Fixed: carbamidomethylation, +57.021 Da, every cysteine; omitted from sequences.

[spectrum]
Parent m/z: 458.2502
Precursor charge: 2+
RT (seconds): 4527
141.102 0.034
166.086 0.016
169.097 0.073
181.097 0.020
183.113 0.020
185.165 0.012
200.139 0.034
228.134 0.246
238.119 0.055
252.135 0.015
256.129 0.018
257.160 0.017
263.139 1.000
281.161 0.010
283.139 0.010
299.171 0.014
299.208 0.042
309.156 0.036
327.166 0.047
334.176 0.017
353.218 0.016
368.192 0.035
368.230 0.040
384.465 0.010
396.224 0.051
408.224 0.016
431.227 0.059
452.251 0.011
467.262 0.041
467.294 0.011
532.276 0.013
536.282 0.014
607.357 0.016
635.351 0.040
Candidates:
1. GGLVGTPAPF, firm, 99%
Mods: none
Chemical formula: C43H66N10O12
Theoretical neutral mass: 914.4862 Da
Error: -0.3 ppm
Matched intensity: 80%
From protein: Filamin-C (Flnc, Q8VHX6)
Location: 1075-1084
Organism: Mus musculus
Measured neutral mass: 914.486 Da
Peptide ends: one end was not made by the enzyme
Ion assignments: 166.086 y1+; 263.139 y2+; 334.176 y3+; 431.227 y4+; 532.276 y5+; 228.134 b3+; 467.262 b6-H2O+; 635.351 b8-H2O+; 200.139 a3+; 141.102 internal PA-CO; 169.097 internal PA; 238.119 internal GTP-H2O; 256.129 internal GTP; 327.166 internal GTPA

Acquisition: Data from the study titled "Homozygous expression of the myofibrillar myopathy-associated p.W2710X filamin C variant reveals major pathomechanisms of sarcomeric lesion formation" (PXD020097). Taxon: Mus musculus. Recorded for this sample: material: soleus muscle fiber sarcoplasm, laser-microdissected; extract: tryptic digest. The proteins had been digested by trypsin. Analysis was carried out on Q Exactive.